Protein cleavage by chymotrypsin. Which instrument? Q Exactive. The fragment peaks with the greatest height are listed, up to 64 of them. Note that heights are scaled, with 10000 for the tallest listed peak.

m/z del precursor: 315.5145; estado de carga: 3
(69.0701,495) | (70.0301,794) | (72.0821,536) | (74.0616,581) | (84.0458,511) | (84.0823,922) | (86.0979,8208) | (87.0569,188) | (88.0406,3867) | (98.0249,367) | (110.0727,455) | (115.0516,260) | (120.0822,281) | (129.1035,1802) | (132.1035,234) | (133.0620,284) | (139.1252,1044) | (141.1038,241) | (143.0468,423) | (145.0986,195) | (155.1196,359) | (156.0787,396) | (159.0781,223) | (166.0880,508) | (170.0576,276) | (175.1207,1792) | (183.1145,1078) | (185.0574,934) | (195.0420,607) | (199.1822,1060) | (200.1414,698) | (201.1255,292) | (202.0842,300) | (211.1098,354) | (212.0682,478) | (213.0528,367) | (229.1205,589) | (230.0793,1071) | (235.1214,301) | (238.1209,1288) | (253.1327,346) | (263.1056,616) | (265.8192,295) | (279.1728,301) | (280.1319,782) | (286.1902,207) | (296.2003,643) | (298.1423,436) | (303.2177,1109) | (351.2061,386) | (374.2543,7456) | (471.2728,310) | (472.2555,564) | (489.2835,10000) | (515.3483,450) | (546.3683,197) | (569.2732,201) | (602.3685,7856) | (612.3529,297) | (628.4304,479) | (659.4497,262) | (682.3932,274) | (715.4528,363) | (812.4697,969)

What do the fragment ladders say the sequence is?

The precursor at m/z 315.5145 with charge 3+ has a neutral mass of 943.522 Da.

The y-ion series, read from the C-terminus, with a start of 19.018 (water plus a proton):
y1 175.1207: +156.1029 = R
y2 303.2177: +128.0970 = K
y3 374.2543: +71.0366 = A
y4 489.2835: +115.0292 = D
y5 602.3685: +113.0850 = L/I
y6 715.4528: +113.0843 = L/I
From the final y ion to the full peptide (MH+): 229.08 = possibly D + N (order not shown)

Partial sequence: {229.08}LLDAKR. L = Leu or Ile.

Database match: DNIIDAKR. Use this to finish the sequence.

The gap of 229.08 is DN, calculated 229.070.
Peptide mass: 943.509 Da (calculated).

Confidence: secure, 99%
Assignments:
  489.2835 y4
  86.0979 imm L/I
  602.3685 y5
  374.2543 y3
  88.0406 a1
  175.1207 y1
  303.2177 y2
  230.0793 b2
  812.4697 y7-NH3
  84.0823 imm K-NH3
  200.1414 internal AK
  229.1205 internal ID
  472.2555 y4-NH3
  212.0682 b2-H2O
  213.0528 b2-NH3
  715.4528 y6
  471.2728 y4-H2O
  202.0842 a2
  201.1255 internal ID-CO
  286.1902 y2-NH3
  87.0569 imm N